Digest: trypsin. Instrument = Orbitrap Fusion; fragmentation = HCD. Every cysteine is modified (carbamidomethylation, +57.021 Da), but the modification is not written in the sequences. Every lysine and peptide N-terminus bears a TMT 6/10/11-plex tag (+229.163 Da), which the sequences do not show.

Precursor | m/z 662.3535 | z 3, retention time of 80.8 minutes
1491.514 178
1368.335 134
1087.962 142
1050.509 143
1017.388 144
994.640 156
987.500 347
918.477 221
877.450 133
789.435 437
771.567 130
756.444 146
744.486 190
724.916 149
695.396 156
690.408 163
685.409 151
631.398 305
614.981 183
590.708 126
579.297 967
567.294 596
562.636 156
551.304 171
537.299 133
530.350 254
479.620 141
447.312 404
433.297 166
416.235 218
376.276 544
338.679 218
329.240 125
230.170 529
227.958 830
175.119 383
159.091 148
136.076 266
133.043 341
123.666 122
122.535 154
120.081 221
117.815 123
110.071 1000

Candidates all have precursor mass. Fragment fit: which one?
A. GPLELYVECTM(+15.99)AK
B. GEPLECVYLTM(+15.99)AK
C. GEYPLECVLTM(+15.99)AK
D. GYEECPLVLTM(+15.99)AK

Candidate C. b and y ion matches: 3 for A, 4 for B, 7 for C and 4 for D.

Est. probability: 0.99
Peaks accounted for:
mz,ion
133.043,imm C(cam)
136.076,imm Y
230.170,tag ion
376.276,y1+
416.235,b2+
447.312,y2+
530.350,y3-CH4SO+
551.304,a3+
579.297,b3+
631.398,y4-CH4SO+
695.396,y4+
744.486,y5-CH4SO+
789.435,b5+
918.477,b6+